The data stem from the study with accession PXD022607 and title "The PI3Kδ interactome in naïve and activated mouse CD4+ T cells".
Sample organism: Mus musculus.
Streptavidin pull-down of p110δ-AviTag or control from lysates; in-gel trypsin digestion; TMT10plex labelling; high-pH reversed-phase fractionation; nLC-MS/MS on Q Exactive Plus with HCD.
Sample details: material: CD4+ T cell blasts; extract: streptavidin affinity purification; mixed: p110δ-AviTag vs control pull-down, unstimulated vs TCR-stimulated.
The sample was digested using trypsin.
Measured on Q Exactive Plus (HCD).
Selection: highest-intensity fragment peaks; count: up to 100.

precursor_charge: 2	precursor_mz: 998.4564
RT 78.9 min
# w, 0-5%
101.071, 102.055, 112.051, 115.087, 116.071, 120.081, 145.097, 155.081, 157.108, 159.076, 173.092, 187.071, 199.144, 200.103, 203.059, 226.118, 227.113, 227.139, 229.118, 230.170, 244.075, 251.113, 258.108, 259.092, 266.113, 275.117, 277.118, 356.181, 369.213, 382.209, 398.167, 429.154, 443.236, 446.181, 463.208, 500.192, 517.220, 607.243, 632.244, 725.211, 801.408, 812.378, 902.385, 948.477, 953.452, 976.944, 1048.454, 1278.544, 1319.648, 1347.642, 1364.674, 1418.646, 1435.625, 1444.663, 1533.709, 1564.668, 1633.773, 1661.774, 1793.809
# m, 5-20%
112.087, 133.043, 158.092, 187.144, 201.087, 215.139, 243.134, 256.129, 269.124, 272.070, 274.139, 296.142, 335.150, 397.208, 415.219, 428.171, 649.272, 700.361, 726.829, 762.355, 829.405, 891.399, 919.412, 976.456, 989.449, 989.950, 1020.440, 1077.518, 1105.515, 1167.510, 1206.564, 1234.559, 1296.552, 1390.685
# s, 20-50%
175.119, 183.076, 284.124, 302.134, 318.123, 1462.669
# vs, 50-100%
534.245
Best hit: [+42.0106]-SATIEREFEELDAQC[+57.0215]R
ID confidence: 0.99
Modifications: acetylation on the N-terminus and carbamidomethylation on C15
Precursor error: -1.1 ppm
Matched intensity: 79%
Backbone bonds with an ion: 14 of 15
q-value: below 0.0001
From protein: Tyrosine-protein phosphatase non-receptor type 2 (Ptpn2, Q06180)
Protein positions: 2-17
Order taken from the database: S1-A2
Peak labels: 101.071 [imm Q]; 102.055 [a(1)]; 112.087 [imm R-NH3]; 120.081 [imm F]; 133.043 [imm C(cam)]; 157.108 [y(1)-H2O]; 158.092 [y(1)-NH3]; 159.076 [int. DA-CO]; 173.092 [a(2)]; 175.119 [y(1)]; 183.076 [b(2)-H2O]; 187.071 [int. DA]; 187.144 [int. TI-CO]; 200.103 [int. AQ]; 201.087 [b(2)]; 215.139 [int. TI]; 229.118 [int. LD]; 243.134 [int. IE]; 259.092 [int. EE]; 274.139 [a(3)]; 277.118 [int. EF]; 284.124 [b(3)-H2O]; 302.134 [b(3)]; 318.123 [y(2)-NH3]; 335.150 [y(2)]; 397.208 [b(4)-H2O]; 415.219 [b(4)]; 446.181 [y(3)-NH3]; 463.208 [y(3)]; 517.220 [y(4)-NH3]; 534.245 [y(4)]; 632.244 [y(5)-NH3]; 649.272 [y(5)]; 700.361 [b(6)]; 726.829 [y(11)(2+)]; 762.355 [y(6)]; 801.408 [a(7)]; 812.378 [b(7)-NH3]; 829.405 [b(7)]; 891.399 [y(7)]; 989.449 [parent-H2O(2+)]; 989.950 [parent-NH3(2+)]; 1020.440 [y(8)]; 1077.518 [a(9)]; 1105.515 [b(9)]; 1167.510 [y(9)]; 1206.564 [a(10)]; 1234.559 [b(10)]; 1278.544 [y(10)-H2O]; 1296.552 [y(10)]; 1319.648 [a(11)]; 1347.642 [b(11)]; 1435.625 [y(11)-NH3]; 1444.663 [b(12)-H2O]; 1462.669 [b(12)]; 1533.709 [b(13)]; 1564.668 [y(12)-NH3]; 1633.773 [a(14)]; 1661.774 [b(14)]